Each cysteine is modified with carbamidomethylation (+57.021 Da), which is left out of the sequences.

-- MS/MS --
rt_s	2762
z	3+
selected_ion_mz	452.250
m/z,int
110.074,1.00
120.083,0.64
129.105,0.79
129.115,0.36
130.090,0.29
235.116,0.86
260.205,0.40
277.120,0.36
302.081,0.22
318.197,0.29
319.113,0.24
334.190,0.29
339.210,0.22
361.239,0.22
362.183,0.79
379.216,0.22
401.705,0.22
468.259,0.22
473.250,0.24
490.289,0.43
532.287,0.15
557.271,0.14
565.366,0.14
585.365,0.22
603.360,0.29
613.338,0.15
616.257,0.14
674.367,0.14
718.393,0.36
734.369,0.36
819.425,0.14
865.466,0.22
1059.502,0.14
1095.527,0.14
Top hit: (-17.03)-QLHKLDFETLK
Posterior probability: 99%
Mods: cyclisation to pyroglutamate on the N-terminus | Chemical formula: C63H99N15O18 | Theoretical neutral mass: 1353.7293 Da | Explained intensity: 48% | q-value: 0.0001 | Organism: Mus musculus | Neutral mass: 1353.728 Da
Peak identities: {"immonium H": 110.074, "immonium F": 120.083, "int(FE)": 277.120, "a3": 334.190, "y3": 361.239, "b3": 362.183, "b4-NH3": 473.250, "y4": 490.289, "b5": 603.360, "b6": 718.393, "y6-H2O": 734.369, "b7": 865.466, "b9": 1095.527}

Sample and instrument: The sample was sourced from Mus musculus. Recorded for this sample: material: testis; genotype: PRSS37-EGFP knock-in heterozygous; extract: anti-GFP immunoprecipitation. The proteins were cleaved with trypsin. Run on TripleTOF 5600.